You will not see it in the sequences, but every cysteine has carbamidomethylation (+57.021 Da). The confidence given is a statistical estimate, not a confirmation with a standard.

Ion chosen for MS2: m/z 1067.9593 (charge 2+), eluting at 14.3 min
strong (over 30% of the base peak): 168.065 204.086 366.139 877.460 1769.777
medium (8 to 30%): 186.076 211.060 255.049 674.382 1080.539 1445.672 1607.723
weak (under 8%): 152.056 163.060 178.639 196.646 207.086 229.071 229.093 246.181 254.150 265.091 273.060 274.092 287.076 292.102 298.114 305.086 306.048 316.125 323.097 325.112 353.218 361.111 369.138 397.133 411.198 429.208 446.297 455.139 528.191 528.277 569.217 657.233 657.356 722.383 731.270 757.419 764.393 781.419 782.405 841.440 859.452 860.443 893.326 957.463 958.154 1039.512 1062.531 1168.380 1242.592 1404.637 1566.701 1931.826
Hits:
  GGNLSVK carrying about 1461 Da of N-glycan of unsettled composition: probable
Identified fragments:
168.065 → HexNAc-2H2O
186.076 → HexNAc-H2O
204.086 → HexNAc
229.093 → b3
246.181 → y2
366.139 → HexHexNAc
411.198 → b5-H2O
429.208 → b5
446.297 → y4
528.191 → Hex2HexNAc
528.277 → b6
674.382 → Y0
877.460 → Y1
1080.539 → Y2
1242.592 → Y3
1404.637 → Y4
1566.701 → Y5

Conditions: The protease here was trypsin. The experiment used HCD for fragmentation.